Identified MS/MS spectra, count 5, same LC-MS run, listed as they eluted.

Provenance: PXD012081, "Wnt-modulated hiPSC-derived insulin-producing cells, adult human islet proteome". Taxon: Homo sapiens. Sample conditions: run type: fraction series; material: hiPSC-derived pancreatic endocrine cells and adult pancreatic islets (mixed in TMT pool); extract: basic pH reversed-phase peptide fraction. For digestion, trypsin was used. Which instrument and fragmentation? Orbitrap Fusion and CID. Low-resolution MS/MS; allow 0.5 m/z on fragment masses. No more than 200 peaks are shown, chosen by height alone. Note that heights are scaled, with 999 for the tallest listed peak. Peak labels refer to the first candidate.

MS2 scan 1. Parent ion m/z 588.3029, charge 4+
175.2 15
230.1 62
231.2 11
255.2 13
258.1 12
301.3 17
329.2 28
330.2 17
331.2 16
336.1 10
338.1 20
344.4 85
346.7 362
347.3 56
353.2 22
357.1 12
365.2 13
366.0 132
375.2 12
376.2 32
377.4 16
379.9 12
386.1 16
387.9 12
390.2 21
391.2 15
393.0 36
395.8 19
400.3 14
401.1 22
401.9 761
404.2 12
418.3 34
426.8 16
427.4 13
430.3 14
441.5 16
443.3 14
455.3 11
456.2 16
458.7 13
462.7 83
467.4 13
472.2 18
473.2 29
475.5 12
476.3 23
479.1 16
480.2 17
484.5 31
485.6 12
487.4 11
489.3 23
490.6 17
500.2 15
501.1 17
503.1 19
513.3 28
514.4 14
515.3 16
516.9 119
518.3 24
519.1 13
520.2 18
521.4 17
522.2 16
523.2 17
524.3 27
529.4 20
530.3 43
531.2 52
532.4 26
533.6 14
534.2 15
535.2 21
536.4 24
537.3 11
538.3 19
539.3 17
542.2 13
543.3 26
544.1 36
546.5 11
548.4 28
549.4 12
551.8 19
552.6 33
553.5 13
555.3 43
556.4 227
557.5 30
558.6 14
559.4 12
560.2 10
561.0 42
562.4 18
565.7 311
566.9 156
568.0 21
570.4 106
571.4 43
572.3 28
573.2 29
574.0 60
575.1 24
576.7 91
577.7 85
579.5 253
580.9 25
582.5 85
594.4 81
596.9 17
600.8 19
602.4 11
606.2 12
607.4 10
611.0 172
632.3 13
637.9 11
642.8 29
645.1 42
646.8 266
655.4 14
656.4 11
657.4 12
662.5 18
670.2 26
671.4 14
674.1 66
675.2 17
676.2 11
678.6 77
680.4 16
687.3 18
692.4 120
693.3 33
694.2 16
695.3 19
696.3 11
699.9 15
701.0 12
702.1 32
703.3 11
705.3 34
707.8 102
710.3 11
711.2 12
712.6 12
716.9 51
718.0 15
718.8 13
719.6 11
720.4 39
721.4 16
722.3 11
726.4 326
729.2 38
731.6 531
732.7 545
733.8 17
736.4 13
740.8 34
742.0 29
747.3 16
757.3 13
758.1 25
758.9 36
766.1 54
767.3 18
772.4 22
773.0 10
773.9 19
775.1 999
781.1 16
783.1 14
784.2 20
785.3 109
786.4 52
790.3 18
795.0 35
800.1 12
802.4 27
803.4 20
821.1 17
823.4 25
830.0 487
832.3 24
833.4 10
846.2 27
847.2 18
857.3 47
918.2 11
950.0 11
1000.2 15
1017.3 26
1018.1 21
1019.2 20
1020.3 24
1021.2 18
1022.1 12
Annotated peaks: 344.4 [b4^2+]; 346.7 [y3^2+]; 401.9 [b5^2+]; 418.3 [b2]; 516.9 [y11^3+]; 531.2 [b3]; 565.7 [b8^2+]; 582.5 [y7^2+]; 594.4 [b9^2+]; 611.0 [y8^2+]; 646.8 [y9^2+]; 692.4 [y3 or b11^2+]; 726.4 [y10^2+]; 775.1 [y11^2+]; 802.4 [b5]; 830.0 [b13^2+]
What it could be:
- [TMT6plex]-TSIRDPC[Carbamidomethyl]AGPVC[Carbamidomethyl]DC[Carbamidomethyl]K[TMT6plex]R: 99%
Matched intensity: 41%; Protein's organism: Homo sapiens; Stretches of unproven order: T1-S2, P10-D13, C14-R16

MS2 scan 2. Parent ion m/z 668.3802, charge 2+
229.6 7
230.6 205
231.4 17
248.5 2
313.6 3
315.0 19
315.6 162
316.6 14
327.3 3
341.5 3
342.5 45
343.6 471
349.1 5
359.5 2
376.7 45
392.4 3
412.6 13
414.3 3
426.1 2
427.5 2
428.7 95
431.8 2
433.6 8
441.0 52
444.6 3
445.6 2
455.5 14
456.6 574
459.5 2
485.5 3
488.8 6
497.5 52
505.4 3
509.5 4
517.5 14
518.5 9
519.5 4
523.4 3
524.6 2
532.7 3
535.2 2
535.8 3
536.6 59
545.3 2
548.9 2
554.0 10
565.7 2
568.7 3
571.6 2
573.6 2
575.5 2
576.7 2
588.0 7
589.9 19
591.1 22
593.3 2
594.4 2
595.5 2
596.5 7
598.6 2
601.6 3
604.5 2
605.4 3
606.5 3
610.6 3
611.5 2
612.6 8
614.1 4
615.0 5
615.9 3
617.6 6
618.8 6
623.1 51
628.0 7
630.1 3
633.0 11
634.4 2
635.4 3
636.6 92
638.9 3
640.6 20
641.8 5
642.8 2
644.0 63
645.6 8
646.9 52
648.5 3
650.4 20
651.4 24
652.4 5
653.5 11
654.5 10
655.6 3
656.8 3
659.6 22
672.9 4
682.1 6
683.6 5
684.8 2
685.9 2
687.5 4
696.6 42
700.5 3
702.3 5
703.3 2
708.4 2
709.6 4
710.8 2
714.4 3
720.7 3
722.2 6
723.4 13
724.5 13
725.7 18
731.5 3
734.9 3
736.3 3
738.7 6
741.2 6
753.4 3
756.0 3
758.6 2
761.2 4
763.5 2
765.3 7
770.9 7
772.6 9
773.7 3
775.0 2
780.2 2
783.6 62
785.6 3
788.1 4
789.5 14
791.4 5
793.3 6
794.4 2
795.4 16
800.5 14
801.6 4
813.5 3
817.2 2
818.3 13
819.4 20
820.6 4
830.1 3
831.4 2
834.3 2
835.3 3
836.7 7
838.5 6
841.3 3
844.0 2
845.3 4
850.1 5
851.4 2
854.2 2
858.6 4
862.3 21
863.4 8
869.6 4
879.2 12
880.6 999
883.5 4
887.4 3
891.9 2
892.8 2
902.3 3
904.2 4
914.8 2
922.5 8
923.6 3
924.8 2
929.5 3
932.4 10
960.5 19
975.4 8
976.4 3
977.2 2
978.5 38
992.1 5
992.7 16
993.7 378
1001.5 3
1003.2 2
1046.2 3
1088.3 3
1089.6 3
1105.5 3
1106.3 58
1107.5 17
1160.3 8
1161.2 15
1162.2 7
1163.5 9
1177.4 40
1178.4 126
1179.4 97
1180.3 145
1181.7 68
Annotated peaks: 315.6 [a1]; 343.6 [b1]; 376.7 [y1]; 428.7 [a2]; 441.0 [y5^2+]; 456.6 [b2]; 497.5 [y6^2+]; 536.6 [y2]; 659.6 [prec-18^2+]; 696.6 [y3]; 783.6 [y4]; 880.6 [y5]; 993.7 [y6]
What it could be:
- [TMT6plex]-IIPSC[Carbamidomethyl]C[Carbamidomethyl]K[TMT6plex]: 99%
Matched intensity: 59%; Protein's organism: Homo sapiens; Stretches of unproven order: none

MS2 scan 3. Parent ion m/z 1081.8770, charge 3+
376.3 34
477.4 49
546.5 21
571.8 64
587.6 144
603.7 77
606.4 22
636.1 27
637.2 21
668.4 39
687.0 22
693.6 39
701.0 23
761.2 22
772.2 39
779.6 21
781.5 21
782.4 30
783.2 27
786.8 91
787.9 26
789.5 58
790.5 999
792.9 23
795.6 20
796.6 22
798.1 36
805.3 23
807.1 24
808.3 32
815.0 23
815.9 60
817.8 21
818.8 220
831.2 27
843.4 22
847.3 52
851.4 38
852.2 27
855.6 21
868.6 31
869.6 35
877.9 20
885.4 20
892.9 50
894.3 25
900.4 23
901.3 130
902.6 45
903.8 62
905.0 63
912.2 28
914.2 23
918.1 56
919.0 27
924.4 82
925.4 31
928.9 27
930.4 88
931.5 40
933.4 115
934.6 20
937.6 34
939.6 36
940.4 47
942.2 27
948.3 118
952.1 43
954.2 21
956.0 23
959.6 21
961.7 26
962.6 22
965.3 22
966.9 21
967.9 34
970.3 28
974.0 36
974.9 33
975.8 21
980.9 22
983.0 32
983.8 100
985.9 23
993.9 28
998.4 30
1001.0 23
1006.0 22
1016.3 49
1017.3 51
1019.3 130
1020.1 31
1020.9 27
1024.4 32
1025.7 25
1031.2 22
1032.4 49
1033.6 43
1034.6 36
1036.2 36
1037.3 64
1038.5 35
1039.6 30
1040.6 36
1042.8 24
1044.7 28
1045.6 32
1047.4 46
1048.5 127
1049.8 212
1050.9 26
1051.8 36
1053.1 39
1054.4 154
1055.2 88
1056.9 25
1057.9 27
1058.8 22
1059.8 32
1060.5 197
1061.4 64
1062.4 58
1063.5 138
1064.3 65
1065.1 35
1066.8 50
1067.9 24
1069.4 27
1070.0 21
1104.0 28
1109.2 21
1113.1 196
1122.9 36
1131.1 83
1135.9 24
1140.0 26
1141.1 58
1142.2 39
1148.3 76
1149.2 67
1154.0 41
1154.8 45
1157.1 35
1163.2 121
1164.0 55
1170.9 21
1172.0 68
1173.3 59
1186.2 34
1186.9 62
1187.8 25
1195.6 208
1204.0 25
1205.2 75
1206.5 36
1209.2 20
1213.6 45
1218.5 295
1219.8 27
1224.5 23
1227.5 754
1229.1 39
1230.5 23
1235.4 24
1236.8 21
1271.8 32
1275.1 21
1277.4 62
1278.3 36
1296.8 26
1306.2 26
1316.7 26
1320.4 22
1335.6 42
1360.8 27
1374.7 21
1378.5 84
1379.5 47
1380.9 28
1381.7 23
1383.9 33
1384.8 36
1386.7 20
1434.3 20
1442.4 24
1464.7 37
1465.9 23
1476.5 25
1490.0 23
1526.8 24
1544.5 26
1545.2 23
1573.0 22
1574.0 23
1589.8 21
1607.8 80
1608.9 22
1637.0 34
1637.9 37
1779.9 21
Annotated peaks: 376.3 [y1]; 477.4 [y2]; 587.6 [b1]; 606.4 [y3]; 790.5 [y5]; 818.8 [b10^2+]; 924.4 [b12-18^2+]; 933.4 [b12^2+]; 983.8 [b13^2+]; 1019.3 [y16^2+ or y7]; 1048.5 [b14^2+]; 1113.1 [b15^2+]; 1218.5 [b17-18^2+]; 1227.5 [b17^2+]; 1378.5 [y10]; 1379.5 [y10 13C]; 1464.7 [b8]; 1465.9 [b8 13C]; 1607.8 [y12]; 1608.9 [y12 13C]; 1779.9 [y14]
What it could be:
- [TMT6plex]-K[TMT6plex]PFM[Oxidation]LDEEGDTQTEETQPSETK[TMT6plex]: 99%
Matched intensity: 33%; Protein's organism: Homo sapiens; Stretches of unproven order: P2-E8, G9-D10, T11-Q12, T16-Q17, P18-S19

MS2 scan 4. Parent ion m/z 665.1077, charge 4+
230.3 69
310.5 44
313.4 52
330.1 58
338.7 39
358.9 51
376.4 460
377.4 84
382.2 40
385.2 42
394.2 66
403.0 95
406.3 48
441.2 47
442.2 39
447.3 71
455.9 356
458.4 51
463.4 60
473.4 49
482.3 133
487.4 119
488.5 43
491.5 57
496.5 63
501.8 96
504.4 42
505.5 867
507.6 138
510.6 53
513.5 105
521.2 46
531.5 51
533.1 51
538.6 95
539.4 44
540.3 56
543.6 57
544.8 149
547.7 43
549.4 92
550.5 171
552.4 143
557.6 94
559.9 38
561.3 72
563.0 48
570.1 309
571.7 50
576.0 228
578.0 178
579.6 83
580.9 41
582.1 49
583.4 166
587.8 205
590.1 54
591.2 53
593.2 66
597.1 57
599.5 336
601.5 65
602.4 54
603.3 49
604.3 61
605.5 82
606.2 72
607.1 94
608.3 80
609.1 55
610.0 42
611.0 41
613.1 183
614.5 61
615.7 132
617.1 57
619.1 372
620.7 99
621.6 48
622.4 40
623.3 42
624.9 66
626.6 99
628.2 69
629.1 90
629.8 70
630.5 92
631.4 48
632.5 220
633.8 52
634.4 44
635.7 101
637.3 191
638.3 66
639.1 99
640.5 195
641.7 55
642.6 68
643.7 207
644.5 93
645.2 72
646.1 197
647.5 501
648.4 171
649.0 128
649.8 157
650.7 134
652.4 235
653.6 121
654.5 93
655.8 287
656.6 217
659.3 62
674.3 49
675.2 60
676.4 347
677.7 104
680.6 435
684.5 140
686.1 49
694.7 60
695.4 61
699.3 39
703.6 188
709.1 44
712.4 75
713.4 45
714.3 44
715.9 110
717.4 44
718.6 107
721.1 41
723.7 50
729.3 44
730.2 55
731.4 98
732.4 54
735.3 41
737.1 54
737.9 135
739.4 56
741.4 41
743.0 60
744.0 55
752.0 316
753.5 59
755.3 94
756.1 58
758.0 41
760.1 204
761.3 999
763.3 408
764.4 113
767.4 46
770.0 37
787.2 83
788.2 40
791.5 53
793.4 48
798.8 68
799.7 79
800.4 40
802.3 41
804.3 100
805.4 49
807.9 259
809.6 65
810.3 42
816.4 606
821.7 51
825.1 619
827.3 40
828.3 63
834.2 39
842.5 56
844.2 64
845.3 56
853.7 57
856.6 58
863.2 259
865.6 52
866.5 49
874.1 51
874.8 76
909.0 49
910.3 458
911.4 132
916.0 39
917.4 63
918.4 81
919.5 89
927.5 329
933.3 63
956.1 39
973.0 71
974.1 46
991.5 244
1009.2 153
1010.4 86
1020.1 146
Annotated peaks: 376.4 [y1]; 377.4 [y1 13C]; 505.5 [y2 or b7^2+]; 549.4 [b3]; 570.1 [b8^2+]; 619.1 [y3]; 676.4 [y4]; 684.5 [b10^2+]; 763.3 [b5]; 764.4 [b5 13C]; 804.3 [y5]; 805.4 [y5 13C]; 825.1 [y10^2+]; 863.2 [b11^2+]; 910.3 [b6]; 911.4 [b6 13C]; 927.5 [b12^2+]; 991.5 [b13^2+ or b7-18]; 1020.1 [b14^2+]
What it could be:
- [TMT6plex]-TAFVDFVENDK[TMT6plex]EQGNEK[TMT6plex]: 99%
Matched intensity: 24%; Protein's organism: Homo sapiens; Stretches of unproven order: T1-F3, V4-D5, N9-D10, N15-E16

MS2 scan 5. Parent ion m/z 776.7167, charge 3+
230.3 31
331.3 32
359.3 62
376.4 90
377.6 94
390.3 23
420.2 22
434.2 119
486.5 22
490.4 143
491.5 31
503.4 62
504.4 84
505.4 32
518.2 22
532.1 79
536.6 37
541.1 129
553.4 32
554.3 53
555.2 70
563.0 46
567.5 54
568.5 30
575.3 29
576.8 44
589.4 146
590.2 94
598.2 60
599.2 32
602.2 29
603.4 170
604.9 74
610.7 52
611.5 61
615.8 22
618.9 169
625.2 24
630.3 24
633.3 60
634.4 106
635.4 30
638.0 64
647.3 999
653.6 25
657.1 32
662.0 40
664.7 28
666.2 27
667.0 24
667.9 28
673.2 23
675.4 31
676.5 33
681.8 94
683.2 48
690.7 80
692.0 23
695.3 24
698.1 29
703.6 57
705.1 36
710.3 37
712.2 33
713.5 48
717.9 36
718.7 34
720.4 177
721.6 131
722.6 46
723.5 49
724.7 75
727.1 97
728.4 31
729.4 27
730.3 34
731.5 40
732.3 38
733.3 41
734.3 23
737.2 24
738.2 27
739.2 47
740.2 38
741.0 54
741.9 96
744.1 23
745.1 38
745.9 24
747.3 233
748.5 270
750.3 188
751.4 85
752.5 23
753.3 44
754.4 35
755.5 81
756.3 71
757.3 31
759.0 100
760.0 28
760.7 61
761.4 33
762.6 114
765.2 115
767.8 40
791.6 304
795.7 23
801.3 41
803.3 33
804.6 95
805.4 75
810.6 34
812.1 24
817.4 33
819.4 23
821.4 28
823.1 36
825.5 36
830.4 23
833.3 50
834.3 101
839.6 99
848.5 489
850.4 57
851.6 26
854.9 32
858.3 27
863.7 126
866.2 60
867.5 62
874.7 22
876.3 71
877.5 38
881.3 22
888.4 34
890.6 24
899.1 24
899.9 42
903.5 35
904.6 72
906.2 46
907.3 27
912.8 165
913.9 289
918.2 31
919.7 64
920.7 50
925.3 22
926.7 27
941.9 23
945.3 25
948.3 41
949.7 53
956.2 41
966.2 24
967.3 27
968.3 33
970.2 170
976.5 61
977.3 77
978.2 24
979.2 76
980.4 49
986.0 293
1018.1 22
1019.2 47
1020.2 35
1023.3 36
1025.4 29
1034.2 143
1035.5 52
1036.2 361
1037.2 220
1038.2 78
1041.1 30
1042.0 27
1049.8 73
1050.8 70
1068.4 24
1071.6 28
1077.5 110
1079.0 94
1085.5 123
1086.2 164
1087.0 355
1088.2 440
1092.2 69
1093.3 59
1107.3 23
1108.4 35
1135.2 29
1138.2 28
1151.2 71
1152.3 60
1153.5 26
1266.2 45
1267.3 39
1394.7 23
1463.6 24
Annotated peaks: 589.4 [b8^2+]; 603.4 [b3]; 634.4 [y5]; 635.4 [y5 13C]; 727.1 [b10^2+]; 747.3 [y6]; 750.3 [b4]; 751.4 [b4 13C]; 791.6 [b11^2+]; 863.7 [y14^2+]; 876.3 [y7]; 877.5 [y7 13C]; 913.9 [b13^2+]; 970.2 [b14^2+]; 1034.2 [b15^2+]; 1036.2 [y8]; 1037.2 [y8 13C]; 1077.5 [b16^2+]
What it could be:
- [TMT6plex]-EMIFVGRDDC[Carbamidomethyl]ELMLQSR: 99%
Matched intensity: 20%; Protein's organism: Homo sapiens; Stretches of unproven order: E1-I3, V5-D8